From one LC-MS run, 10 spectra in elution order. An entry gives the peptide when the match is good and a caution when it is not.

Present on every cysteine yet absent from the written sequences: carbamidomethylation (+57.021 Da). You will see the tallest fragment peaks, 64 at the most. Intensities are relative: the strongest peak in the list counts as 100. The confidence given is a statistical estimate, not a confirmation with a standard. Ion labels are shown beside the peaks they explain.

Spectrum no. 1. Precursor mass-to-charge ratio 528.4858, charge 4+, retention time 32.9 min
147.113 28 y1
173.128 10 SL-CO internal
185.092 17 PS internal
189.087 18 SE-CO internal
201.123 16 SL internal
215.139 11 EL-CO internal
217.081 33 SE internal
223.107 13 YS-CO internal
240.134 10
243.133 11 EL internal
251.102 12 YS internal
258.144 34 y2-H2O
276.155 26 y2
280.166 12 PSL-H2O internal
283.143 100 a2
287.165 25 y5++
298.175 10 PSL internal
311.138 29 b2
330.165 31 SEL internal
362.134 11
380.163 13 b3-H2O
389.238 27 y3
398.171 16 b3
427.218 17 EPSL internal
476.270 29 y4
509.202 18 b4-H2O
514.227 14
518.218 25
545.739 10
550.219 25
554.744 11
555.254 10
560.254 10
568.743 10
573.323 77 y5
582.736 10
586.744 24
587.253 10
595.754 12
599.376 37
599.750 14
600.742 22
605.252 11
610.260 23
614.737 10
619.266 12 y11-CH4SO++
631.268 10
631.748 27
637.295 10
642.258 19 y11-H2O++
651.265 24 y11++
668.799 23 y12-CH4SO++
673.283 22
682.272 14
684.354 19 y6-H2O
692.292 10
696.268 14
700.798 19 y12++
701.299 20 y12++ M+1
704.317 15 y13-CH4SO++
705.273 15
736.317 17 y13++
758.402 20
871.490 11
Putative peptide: FYSELAVEGLM(ox)DEPSLEK, carrying a calcium ion in place of two protons (+37.947 Da) at an undetermined site (0.90)

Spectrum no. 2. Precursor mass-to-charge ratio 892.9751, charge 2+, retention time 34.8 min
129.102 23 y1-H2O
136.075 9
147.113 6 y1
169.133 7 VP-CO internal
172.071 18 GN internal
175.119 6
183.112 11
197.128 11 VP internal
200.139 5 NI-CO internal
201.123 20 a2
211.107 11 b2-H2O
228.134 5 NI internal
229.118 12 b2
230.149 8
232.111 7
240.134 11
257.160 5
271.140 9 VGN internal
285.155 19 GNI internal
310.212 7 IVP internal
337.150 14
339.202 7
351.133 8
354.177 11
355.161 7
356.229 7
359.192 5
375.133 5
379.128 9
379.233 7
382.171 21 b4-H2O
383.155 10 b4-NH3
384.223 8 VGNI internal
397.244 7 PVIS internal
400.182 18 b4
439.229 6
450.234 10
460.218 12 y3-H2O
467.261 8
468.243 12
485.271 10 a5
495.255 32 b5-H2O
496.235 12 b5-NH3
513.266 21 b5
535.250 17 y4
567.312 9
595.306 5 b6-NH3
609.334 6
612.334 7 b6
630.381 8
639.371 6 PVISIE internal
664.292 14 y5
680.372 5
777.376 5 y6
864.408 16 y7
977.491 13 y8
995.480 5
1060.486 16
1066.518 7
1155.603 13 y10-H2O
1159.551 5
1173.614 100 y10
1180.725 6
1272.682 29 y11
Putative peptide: EVGNIVPVISIEGW(ox)EK (0.70); else something else (0.30)

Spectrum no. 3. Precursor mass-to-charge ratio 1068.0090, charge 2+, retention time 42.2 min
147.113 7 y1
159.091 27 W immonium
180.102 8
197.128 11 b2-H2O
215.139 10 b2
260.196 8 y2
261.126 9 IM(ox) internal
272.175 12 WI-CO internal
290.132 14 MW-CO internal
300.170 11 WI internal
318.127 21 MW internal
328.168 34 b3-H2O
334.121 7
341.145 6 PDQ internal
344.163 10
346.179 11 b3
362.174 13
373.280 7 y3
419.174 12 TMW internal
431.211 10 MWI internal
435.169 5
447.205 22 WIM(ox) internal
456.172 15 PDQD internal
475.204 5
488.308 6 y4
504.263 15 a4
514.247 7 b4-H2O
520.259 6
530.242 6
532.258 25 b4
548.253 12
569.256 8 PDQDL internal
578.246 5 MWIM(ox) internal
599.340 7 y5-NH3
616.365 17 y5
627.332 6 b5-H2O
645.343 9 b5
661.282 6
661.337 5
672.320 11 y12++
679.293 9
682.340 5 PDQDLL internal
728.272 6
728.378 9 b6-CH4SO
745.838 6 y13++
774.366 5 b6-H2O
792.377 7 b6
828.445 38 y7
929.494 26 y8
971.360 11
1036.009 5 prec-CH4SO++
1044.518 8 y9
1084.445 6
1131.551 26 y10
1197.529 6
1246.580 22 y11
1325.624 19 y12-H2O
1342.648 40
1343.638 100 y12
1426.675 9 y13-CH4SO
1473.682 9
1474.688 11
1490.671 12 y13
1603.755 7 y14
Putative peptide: LTMWIM(ox)PN(deam)SDTPDQDLLK (0.99)
Formula: C93H147N21O32S2; Calculated mass: 2133.9962 Da; Precursor mass error: +3.4 ppm

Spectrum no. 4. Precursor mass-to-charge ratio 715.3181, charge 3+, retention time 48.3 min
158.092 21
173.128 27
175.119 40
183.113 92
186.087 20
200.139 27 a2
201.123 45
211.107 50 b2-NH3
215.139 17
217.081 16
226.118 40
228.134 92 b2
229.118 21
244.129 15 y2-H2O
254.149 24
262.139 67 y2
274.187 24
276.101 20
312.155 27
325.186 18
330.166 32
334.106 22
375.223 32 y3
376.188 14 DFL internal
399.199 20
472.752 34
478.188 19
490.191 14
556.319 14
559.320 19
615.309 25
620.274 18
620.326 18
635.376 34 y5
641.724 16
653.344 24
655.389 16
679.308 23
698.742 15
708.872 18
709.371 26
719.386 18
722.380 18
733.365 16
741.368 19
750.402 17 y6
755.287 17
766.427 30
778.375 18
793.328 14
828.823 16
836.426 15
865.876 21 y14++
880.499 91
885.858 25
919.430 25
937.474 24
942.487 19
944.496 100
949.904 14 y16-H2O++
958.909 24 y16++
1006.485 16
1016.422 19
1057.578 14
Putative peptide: LNADTVTSDEFYDFLIDK + a calcium ion in place of two protons (+37.947 Da) (site open) (0.40); else something else (0.60)

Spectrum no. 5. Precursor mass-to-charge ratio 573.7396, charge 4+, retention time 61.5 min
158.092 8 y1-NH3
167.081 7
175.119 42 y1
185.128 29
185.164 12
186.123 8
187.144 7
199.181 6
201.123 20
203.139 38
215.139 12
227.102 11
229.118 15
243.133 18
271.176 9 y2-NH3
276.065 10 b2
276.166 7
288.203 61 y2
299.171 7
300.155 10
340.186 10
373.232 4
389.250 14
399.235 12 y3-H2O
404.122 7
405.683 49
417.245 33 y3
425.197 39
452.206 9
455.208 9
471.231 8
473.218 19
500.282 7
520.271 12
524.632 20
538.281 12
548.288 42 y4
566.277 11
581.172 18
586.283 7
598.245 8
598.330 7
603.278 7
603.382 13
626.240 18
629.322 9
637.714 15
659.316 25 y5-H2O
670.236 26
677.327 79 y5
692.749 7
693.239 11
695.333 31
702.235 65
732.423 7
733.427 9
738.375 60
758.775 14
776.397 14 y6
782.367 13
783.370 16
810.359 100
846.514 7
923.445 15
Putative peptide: CDM(ox)VDDEELLELVEMEIR with a calcium ion in place of two protons (+37.947 Da); the site is not settled (0.40); else something else (0.60)

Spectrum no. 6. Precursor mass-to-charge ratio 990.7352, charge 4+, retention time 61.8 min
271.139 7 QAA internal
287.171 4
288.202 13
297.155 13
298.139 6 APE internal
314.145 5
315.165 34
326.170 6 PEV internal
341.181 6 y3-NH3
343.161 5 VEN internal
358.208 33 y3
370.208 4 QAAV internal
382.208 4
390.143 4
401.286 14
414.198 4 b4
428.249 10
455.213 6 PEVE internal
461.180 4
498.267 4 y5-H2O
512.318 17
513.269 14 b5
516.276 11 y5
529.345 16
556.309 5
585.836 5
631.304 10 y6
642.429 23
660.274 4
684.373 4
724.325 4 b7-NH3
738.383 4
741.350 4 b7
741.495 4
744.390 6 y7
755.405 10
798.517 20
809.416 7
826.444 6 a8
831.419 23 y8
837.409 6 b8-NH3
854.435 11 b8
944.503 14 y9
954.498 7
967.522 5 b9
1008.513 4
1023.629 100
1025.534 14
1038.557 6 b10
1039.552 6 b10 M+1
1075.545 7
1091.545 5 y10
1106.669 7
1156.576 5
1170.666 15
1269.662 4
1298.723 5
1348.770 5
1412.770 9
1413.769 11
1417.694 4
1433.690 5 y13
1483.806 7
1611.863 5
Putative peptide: AVENVNNIIAPEVEGMNVFDQAAVDNLM(ox)ISLDGTPNK picked at isotope +2 (0.40); else AVENVNNIIAPEVEGM(ox)NVFDQAAVDNLMISLDGTPNK picked at isotope +2 (0.30); else AVENVNNIIAPEVEGMN(deam)VFDQAAVDNLM(ox)ISLDGTPNK picked at isotope +1 (0.10); else something else (0.20)

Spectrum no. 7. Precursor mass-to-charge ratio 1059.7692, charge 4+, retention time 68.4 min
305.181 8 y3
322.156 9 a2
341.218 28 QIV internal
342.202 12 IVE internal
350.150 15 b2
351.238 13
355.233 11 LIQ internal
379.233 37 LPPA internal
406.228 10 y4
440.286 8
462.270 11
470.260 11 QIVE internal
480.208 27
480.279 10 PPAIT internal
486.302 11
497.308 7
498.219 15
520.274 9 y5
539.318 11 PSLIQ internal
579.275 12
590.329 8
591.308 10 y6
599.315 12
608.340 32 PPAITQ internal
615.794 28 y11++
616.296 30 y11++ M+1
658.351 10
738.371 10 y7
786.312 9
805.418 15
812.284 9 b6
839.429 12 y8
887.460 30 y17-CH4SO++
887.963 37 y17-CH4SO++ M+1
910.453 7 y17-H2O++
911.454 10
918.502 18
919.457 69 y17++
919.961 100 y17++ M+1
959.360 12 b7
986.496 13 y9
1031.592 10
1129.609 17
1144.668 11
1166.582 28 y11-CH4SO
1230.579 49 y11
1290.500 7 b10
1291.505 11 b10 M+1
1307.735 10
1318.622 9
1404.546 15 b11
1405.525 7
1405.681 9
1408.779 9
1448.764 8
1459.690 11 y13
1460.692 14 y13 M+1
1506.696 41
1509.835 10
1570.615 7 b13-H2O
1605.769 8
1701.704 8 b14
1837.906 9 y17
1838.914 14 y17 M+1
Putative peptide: YWTDMDFTTENPSLIQIVELPPAITQPM(ox)FTFANTGTK picked at isotope +2 (0.85); else something else (0.15)
Formula: C193H289N43O60S2; Calculated mass: 4233.0326 Da

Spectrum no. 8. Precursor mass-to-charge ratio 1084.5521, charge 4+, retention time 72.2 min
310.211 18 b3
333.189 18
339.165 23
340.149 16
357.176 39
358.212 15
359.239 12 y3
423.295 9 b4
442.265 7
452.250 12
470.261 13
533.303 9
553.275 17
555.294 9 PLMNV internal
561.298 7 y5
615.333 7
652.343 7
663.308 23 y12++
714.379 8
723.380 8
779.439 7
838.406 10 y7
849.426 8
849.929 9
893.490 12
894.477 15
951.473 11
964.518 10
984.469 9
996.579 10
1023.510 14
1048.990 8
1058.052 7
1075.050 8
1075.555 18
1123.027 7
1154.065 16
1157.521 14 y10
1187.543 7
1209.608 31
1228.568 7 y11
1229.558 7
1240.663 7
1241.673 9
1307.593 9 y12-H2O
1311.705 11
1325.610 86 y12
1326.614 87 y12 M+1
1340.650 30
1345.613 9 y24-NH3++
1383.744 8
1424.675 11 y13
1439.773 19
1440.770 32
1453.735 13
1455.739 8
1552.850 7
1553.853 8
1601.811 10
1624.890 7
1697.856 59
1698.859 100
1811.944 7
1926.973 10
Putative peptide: VLPIPLMNVINGGVHADSGLDFQEFMIVPAGFDNYSDALR picked at isotope +3 (0.35); else VLPIPLMNVIN(deam)GGVHADSGLDFQEFMIVPAGFDNYSDALR picked at isotope +2 (0.15); else something else (0.50)
Deamidation and a 13C precursor both add about 1 Da.

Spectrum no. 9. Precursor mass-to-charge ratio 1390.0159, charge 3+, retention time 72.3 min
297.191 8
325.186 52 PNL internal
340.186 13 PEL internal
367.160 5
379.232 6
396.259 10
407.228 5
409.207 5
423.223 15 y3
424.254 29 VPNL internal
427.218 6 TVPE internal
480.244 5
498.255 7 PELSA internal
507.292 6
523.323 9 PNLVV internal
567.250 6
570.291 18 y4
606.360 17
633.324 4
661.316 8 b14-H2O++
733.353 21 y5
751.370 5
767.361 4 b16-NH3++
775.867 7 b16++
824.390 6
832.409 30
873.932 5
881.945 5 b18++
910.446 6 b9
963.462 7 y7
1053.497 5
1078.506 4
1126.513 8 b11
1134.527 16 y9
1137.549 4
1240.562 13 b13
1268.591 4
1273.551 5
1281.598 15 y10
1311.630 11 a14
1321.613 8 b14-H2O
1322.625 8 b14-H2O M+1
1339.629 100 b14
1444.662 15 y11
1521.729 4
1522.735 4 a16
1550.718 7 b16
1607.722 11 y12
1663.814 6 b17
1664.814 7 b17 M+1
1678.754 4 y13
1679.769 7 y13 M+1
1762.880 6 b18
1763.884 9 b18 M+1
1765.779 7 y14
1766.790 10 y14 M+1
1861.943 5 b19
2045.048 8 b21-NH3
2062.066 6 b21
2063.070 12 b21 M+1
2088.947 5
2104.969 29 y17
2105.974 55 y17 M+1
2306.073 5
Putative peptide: AMEGTVLAHTDGGVPNLVVTVPELSAYYFGNMVYFFEK picked at isotope +2 (0.99)
Formula: C193H285N43O56S2; Calculated mass: 4165.0217 Da

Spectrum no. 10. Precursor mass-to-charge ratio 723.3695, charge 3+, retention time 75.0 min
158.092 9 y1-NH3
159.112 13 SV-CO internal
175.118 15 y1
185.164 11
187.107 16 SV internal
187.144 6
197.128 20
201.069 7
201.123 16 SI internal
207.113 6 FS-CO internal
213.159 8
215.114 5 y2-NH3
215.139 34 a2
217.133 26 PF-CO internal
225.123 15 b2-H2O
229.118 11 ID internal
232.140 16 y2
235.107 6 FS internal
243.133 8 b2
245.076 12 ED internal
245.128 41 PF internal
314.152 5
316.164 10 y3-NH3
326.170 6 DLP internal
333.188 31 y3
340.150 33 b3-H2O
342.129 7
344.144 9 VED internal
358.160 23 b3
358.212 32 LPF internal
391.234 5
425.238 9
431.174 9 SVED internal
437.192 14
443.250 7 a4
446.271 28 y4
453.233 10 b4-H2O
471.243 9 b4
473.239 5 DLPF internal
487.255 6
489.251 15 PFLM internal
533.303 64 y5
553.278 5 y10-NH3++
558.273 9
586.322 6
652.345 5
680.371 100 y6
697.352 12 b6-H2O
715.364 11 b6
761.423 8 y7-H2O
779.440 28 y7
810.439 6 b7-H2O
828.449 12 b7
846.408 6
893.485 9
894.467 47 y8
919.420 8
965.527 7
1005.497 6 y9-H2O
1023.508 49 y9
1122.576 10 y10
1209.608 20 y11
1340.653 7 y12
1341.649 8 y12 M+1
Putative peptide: Q(deam)IDLPFLMSVEDVFSITGR (0.99)
Formula: C98H154N22O31S; Calculated mass: 2167.0871 Da; Precursor mass error: -0.2 ppm

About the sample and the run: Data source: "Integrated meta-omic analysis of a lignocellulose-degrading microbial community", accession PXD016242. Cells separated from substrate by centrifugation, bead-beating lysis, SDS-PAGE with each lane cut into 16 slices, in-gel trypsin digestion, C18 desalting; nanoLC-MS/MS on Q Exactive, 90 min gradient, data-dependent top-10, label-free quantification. Experimental condition: organism: SEM1b microbial consortium (Ruminiclostridium thermocellum, Coprothermobacter proteolyticus, Methanothermobacter thermautotrophicus and others); material: cells from culture; medium: spruce cellulose medium; time: 18 h. Proteins were proteolysed with trypsin. The fragmentation method was HCD, and the measurements were made on Q Exactive.